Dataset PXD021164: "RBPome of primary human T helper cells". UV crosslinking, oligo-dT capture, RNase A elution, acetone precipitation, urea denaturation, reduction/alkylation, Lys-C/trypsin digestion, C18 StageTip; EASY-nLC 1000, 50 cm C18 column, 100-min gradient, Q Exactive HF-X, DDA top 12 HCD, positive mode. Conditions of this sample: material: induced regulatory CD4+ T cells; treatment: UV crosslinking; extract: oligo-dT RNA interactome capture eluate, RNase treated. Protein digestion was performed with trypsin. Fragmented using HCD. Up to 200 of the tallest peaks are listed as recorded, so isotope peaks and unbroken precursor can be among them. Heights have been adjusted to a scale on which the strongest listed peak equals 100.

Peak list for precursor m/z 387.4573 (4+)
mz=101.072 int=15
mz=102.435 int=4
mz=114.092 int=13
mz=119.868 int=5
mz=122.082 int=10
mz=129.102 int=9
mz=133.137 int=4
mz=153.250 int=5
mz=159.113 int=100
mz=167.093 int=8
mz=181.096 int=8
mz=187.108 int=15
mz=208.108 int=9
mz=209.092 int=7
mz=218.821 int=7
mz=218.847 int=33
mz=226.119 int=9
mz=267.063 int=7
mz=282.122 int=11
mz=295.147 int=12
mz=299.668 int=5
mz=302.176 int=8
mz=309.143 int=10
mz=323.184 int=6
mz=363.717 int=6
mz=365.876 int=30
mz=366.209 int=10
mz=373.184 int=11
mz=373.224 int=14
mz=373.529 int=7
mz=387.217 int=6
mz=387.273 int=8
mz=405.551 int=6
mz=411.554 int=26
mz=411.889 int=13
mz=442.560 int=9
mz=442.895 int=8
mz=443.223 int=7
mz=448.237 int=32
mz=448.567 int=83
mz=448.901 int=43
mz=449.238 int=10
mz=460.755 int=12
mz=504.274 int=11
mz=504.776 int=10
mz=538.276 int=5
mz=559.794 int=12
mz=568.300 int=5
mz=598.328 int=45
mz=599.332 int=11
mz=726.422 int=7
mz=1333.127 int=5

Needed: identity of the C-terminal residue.
R, that is, arginine.

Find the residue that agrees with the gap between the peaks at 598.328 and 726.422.
Taking the difference yields 128.094, in agreement with lysine (K), residue mass 128.095.

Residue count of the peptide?
Residues: 13.

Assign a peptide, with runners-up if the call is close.
SVQPQSH(+57.02)KPQPTR
Certainty: highly likely

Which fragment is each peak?
159.11,a2
598.33,y5
411.55,y10+++
187.11,b2
101.07,imm(Q)
373.22,y3
411.89,y10+++ isotope
460.76,y7++
559.79,y9-NH3++
599.33,y5 isotope
504.27,y8++
504.78,y8++ isotope
726.42,y6
363.72,y6++
299.67,y5++
568.30,y9++
538.28,internal QSH(+57.02)K

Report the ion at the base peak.
Assignment for m/z 159.113: a2, i.e. the first 2 residues (SV), charge 1+, minus CO.

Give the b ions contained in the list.
b2.

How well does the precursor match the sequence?
theoretical_mz=387.4576; error=-0.7 ppm.

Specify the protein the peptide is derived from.
La-related protein 1 (LARP1, Q6PKG0), residues 186 to 198.